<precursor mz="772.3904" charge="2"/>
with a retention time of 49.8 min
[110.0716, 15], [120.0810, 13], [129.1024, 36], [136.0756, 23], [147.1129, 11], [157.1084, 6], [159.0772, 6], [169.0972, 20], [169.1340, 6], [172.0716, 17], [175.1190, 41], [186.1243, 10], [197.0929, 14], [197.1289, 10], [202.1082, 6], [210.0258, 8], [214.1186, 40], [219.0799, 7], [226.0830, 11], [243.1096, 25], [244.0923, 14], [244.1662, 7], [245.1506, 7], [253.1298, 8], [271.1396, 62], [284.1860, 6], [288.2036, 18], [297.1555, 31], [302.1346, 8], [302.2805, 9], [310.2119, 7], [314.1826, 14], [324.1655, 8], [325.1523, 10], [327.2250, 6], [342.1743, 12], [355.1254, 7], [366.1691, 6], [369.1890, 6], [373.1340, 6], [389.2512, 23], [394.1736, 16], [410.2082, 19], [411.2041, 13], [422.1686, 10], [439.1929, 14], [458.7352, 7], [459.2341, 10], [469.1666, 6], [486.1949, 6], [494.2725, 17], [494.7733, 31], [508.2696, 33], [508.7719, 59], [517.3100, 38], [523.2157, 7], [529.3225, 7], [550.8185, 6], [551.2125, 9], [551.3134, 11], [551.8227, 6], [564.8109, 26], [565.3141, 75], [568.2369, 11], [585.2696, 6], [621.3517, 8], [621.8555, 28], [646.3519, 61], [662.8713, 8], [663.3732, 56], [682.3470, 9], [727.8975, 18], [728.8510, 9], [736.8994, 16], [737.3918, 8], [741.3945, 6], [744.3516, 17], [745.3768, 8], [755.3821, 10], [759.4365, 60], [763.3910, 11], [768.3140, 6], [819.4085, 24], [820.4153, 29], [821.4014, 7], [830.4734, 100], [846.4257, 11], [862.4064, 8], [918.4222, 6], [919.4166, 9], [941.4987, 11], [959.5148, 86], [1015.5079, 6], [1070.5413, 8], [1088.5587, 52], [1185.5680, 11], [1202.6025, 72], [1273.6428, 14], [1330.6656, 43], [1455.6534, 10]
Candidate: VNGANEEALEQTLR, 0.99
Formula: C63H106N20O25
Theoretical neutral mass: 1542.7638 Da
Mass error: +1.6 ppm
Matched intensity: 50%
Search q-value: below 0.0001
From protein: Flagellar outer arm dynein 14 kDa light chain LC5 (Esi_0164_0065, D7FM89)
Protein's organism: Ectocarpus siliculosus
Neutral mass: 1542.766 Da
Peak assignments: 175.1190 y1; 288.2036 y2; 389.2512 y3; 517.3100 y4; 646.3519 y5; 759.4365 y6; 830.4734 y7; 959.5148 y8; 1088.5587 y9; 1202.6025 y10; 1273.6428 y11; 1330.6656 y12; 214.1186 b2; 271.1396 b3; 342.1743 b4; 157.1084 y1-H2O; 941.4987 y8-H2O; 1070.5413 y9-H2O; 1185.5680 y10-NH3; 197.0929 b2-NH3; 253.1298 b3-H2O; 324.1655 b4-H2O; 325.1523 b4-NH3; 439.1929 b5-NH3; 568.2369 b6-NH3; 768.3140 b8-NH3; 186.1243 a2; 314.1826 a4; 763.3910 precursor-H2O++; 172.0716 internal NG; 226.0830 internal NE-H2O; 243.1096 internal NGA; 244.0923 internal NE; 355.1254 internal NEE-H2O; 373.1340 internal NEE

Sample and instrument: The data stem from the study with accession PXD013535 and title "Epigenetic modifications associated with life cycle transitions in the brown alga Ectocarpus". The material is from Ectocarpus siliculosus. Conditions of this sample: strain: Ec32; material: histones from isolated nuclei; extract: acid-extracted histones, SDS-PAGE gel band, protease digest. The enzyme used for digestion was trypsin. Mass spectrometer: Q Exactive HF-X. Fragmentation method: HCD.